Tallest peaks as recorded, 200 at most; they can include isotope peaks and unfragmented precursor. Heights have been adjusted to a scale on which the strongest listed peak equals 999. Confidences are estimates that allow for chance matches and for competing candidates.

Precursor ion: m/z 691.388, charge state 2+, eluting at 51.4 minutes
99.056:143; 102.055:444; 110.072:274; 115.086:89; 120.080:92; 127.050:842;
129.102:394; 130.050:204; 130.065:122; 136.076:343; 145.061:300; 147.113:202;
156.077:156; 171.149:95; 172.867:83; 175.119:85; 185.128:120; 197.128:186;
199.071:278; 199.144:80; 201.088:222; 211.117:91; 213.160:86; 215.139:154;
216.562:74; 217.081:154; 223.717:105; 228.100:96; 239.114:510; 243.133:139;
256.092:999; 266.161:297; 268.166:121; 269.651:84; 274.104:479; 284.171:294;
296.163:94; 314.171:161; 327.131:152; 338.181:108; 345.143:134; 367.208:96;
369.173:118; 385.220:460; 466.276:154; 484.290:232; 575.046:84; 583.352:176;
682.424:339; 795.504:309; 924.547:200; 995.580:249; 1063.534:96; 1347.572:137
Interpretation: GSELAEIVVVTHK
Confidence: 0.99
Other possibilities: none close
Mods: none | Measured neutral mass: 1380.761 Da | Residues the ladder does not order: G1-S2
Assignments: b3-H2O 256.092, b2-H2O 127.050, int TH 239.114, b3 274.104, y3 385.220, immonium E 102.055, y1-H2O 129.102, y6 682.424, y7 795.504, b2 145.061, y2-H2O 266.161, y2 284.171, int SE-H2O 199.071, immonium H 110.072, y9 995.580, y4 484.290, int AE 201.088, y1 147.113, y8 924.547, y5 583.352, int ELA 314.171, y4-H2O 466.276, int EL-CO 215.139, int SE 217.081, int EL 243.133, int LA 185.128, b4-H2O 369.173, int VTH 338.181, y3-H2O 367.208, int VV-CO 171.149, int ELA-H2O 296.163, int TH-CO 211.117, int IV 213.160, int VV 199.144

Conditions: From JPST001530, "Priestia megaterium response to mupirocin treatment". The sample material stems from Priestia megaterium NBRC 15308 = ATCC 14581. Recorded for this sample: strain: NBRC 15308 (ATCC 14581). Proteins were cut into peptides with trypsin. The peptides were measured on Q Exactive.